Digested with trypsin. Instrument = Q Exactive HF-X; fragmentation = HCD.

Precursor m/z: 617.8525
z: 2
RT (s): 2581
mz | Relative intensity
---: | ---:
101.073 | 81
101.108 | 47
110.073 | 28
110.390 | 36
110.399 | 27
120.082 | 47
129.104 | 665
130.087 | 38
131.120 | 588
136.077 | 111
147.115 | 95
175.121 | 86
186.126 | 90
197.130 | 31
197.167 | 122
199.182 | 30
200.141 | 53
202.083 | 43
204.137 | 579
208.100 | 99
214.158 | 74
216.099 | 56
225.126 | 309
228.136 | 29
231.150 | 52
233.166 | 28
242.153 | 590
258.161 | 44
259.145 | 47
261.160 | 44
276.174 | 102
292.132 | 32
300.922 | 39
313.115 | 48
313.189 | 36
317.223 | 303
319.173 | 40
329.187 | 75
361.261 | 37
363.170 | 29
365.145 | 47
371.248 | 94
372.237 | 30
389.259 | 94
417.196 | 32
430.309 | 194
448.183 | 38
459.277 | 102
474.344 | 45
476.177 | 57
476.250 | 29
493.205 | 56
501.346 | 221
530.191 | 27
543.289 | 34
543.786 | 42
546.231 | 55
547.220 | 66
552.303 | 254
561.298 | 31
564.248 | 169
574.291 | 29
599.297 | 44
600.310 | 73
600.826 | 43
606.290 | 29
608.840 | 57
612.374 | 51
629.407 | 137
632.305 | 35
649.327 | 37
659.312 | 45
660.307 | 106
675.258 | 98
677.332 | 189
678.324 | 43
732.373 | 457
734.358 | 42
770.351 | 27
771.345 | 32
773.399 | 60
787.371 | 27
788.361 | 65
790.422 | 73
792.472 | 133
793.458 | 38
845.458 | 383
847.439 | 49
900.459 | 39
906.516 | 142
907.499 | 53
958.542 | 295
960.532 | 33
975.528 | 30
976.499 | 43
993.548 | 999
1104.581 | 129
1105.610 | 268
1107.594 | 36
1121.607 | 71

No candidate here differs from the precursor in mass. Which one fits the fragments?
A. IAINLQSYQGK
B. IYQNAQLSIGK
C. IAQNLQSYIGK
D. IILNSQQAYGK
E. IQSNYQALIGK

E
Match counts for b and y ions: 4 for A, 6 for B, 6 for C, 4 for D and 14 for E.

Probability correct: 99%
Fragment matches: immonium Q at 101.073, immonium K at 101.108, y1-H2O at 129.104, y1-NH3 at 130.087, immonium Y at 136.077, y1 at 147.115, y2-H2O at 186.126, SN internal at 202.083, y2 at 204.137, a2 at 214.158, QS internal at 216.099, b2-NH3 at 225.126, b2 at 242.153, YQ internal at 292.132, QAL internal at 313.189, y3 at 317.223, b3 at 329.187, YQA internal at 363.170, y4 at 430.309, y5 at 501.346, y10-H2O²⁺ at 552.303, b5 at 606.290, precursor-H2O²⁺ at 608.840, y6-NH3 at 612.374, y6 at 629.407, b6 at 734.358, b7-NH3 at 788.361, y7 at 792.472, y8 at 906.516, y9-H2O at 975.528, y9 at 993.548, y10-NH3 at 1104.581, y10 at 1121.607